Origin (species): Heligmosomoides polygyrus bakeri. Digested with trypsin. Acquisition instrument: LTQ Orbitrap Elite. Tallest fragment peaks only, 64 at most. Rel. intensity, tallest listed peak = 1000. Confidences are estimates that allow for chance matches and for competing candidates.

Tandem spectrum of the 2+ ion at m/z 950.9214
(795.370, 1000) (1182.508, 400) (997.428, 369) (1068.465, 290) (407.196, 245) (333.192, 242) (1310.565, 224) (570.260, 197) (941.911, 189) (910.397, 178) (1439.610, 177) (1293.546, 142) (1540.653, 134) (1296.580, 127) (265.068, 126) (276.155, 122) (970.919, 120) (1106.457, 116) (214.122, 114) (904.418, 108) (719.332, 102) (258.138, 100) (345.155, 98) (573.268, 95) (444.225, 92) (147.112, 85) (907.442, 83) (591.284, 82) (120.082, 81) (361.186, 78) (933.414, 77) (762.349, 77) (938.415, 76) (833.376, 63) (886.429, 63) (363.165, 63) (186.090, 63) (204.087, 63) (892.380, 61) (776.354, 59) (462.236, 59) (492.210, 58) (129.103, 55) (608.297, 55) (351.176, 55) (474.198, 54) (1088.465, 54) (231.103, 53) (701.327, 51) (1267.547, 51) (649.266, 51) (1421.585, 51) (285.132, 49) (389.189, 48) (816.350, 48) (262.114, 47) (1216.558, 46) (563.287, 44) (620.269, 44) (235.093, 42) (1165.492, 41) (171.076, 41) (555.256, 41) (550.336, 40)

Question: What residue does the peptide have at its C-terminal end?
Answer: Lysine [K].

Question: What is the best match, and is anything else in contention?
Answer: {"VGGFTEQNASDPQYMEK": "99%"}

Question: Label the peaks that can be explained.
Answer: 120.082 immonium F | 129.103 a2 | 147.112 y1 | 276.155 y2 | 333.192 a4 | 361.186 b4 | 363.165 int(GGFT) | 389.189 y3-18 | 407.196 y3 | 444.225 b5-18 | 462.236 b5 | 570.260 y4 | 573.268 b6-18 | 649.266 int(PQYME) | 701.327 b7-18 | 719.332 b7 | 795.370 y6 | 816.350 b8-17 | 833.376 b8 | 892.380 y7-18 | 904.418 b9 | 910.397 y7 | 941.911 parent-18^2 | 997.428 y8 | 1068.465 y9 | 1088.465 b11-18 | 1165.492 y10-17 | 1182.508 y10 | 1293.546 y11-17 | 1310.565 y11 | 1421.585 y12-18 | 1439.610 y12 | 1540.653 y13

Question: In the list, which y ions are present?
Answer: y1, y2, y3, y4, y6, y7, y8, y9, y10, y11, y12 and y13.

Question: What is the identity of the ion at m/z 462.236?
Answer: Peak at m/z 462.236, assigned b5: the first 5 residues (VGGFT), charge 1+.

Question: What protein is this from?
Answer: Cysteine protease inhibitor (CPI, L0HAX6), residues 23 to 39.